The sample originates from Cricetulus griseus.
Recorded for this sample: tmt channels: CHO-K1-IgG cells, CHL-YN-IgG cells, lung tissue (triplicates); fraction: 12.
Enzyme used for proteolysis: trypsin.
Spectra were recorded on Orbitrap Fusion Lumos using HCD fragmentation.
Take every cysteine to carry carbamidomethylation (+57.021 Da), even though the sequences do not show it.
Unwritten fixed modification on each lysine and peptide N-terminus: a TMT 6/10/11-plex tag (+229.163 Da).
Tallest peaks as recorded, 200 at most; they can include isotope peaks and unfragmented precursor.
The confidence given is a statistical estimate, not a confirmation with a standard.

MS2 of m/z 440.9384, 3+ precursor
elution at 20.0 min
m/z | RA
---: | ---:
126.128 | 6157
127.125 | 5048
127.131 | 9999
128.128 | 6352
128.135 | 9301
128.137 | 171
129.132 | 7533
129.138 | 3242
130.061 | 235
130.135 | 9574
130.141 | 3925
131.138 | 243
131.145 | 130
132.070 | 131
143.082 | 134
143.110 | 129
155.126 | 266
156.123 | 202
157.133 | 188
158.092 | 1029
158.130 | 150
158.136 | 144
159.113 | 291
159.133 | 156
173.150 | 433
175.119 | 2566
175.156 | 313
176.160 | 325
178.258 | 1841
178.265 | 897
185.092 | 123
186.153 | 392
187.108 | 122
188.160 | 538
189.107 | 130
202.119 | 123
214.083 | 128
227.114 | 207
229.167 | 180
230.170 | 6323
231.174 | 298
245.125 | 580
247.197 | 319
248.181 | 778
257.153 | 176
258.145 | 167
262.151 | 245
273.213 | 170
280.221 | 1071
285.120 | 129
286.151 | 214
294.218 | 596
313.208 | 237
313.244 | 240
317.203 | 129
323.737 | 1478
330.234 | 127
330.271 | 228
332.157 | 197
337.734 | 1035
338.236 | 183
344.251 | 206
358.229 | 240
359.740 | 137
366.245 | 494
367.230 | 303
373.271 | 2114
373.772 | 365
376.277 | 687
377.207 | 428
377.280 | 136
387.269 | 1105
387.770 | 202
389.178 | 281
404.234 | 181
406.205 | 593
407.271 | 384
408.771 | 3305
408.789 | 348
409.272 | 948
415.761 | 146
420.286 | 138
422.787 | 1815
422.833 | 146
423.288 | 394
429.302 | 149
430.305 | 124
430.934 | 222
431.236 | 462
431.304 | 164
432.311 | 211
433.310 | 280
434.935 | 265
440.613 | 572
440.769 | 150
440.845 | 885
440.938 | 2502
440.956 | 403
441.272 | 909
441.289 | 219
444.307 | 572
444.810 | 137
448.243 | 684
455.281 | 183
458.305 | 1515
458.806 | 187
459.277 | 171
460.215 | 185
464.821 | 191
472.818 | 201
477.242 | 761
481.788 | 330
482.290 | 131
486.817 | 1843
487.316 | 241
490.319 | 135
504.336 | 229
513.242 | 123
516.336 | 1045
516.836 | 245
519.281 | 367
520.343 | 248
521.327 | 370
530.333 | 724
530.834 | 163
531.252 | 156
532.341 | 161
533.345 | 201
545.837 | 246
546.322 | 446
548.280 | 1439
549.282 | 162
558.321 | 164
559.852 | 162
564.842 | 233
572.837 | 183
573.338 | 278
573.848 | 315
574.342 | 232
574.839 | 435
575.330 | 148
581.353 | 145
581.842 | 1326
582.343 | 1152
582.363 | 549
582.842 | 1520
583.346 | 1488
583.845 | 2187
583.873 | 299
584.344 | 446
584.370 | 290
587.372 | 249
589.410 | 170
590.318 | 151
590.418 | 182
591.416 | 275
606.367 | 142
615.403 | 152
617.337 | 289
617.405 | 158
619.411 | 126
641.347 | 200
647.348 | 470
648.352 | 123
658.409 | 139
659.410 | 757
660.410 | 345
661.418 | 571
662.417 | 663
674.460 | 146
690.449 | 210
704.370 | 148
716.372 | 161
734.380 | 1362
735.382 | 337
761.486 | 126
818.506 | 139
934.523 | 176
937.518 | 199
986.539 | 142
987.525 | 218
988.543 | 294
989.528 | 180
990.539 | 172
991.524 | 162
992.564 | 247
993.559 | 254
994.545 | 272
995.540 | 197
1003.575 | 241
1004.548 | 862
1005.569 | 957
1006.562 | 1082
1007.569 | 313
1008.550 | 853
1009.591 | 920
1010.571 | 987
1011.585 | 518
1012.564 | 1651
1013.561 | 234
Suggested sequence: KSVAAGSSR (99%)
Modified residues: only the fixed ones
Theoretical neutral mass: 1319.7927 Da
Mass error: +0.5 ppm
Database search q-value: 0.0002
Protein's organism: Cricetulus griseus
Neutral mass: 1319.793 Da
Labelled peaks: 127.131 = tag reporter, 130.135 = tag reporter, 128.135 = tag reporter, 129.132 = tag reporter, 128.128 = tag reporter, 230.170 = cleaved tag, 126.128 = tag reporter, 127.125 = tag reporter, 130.141 = tag reporter, 129.138 = tag reporter, 175.119 = y1+, 440.938 = precursor+++, 486.817 = b6++, 422.787 = b4++, 458.305 = b5++, 548.280 = y6+, 734.380 = y8+, 387.269 = b3++, 337.734 = b2++, 158.092 = y1-NH3+, 441.272 = precursor+++ 13C, 477.242 = y5+, 530.333 = b7++, 294.218 = b1++, 406.205 = y4+, 245.125 = y2-NH3+, 647.348 = y7+, 423.288 = b4++ 13C, 521.327 = b7-H2O++, 735.382 = y8+ 13C, 573.848 = b8++, 231.174 = cleaved tag 13C, 389.178 = y4-NH3+, 434.935 = precursor-H2O+++, 262.151 = y2+, 131.138 = tag reporter, 487.316 = b6++ 13C, 564.842 = b8-H2O++, 387.770 = b3++ 13C, 332.157 = y3-NH3+, 458.806 = b5++ 13C, 460.215 = y5-NH3+, 338.236 = b2++ 13C, 128.137 = tag reporter, 258.145 = int. SVA, 530.834 = b7++ 13C, 549.282 = y6+ 13C, 716.372 = y8-H2O+, 531.252 = y6-NH3+, 674.460 = b2+, 131.145 = tag reporter, 648.352 = y7+ 13C